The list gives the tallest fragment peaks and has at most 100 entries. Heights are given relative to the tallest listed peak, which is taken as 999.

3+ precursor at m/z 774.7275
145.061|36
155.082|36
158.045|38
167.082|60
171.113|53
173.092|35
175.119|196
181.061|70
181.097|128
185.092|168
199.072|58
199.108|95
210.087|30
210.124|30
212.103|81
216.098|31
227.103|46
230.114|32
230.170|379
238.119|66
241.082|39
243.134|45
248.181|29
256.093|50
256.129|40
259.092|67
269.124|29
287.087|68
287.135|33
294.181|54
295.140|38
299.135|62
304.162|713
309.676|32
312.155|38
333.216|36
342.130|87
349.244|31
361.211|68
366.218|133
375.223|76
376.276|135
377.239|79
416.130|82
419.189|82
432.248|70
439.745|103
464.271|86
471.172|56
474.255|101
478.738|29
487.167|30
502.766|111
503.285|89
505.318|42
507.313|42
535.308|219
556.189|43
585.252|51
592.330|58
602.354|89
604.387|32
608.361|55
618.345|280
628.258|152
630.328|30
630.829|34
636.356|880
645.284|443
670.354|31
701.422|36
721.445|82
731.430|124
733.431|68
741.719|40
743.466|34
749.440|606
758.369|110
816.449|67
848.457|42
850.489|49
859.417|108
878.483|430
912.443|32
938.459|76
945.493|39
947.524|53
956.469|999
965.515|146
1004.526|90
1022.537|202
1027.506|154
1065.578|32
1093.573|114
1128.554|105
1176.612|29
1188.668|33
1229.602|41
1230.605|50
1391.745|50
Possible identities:
- (+229.16)-FSATIESGATTAPTLPEDER | very strong, 99%
Elemental formula: C97[13C]4H161N24[15N]O37 | Calculated mass: 2321.1590 Da | Mass error: +0.7 ppm | Share of listed intensity explained: 73% | Bond coverage: 18 of 19 | Protein match: Microtubule-associated protein futsch (futsch, Q9W596) | Residues the ladder does not order: P16-E17
Identified fragments: 145.061: SG internal, 155.082: AT-H2O internal, 171.113: PT-CO internal, 173.092: AT internal, 175.119: y1, 181.097: PT-H2O internal, 199.108: PT internal, 212.103: GAT-H2O internal, 216.098: SGA internal, 227.103: PE internal, 230.114: GAT internal, 230.170: cleaved tag, 243.134: IE internal, 287.135: y2-NH3, 304.162: y2, 342.130: PED internal, 349.244: a1, 377.239: b1, 419.189: y3, 464.271: b2, 471.172: PEDE internal, 478.738: y8²⁺, 507.313: a3, 535.308: b3, 608.361: a4, 618.345: b4-H2O, 628.258: y5-NH3, 636.356: b4, 645.284: y5, 721.445: a5, 731.430: b5-H2O, 749.440: b5, 758.369: y6, 850.489: a6, 859.417: y7, 878.483: b6, 938.459: y8-H2O, 956.469: y8, 965.515: b7, 1004.526: b8-H2O, 1022.537: b8, 1027.506: y9, 1065.578: a9, 1093.573: b9, 1128.554: y10, 1176.612: b10-H2O, 1229.602: y11, 1230.605: y11+i
Likely interfering peptide: (+229.16)-MAAVVDEVEK(+229.16), 2+, precursor 774.94. Ions: 376.276: y1, 432.248: b2, 503.285: b3, 505.318: y2, 602.354: b4, 604.387: y3, 701.422: b5, 733.431: y4, 816.449: b6, 848.457: y5, 945.493: b7, 947.524: y6, 1188.668: y9

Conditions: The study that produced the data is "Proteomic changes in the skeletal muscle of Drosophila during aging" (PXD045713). Species: Drosophila melanogaster. Protease for the digest: trypsin. The fragmentation method was HCD, and the measurements were made on Orbitrap Fusion.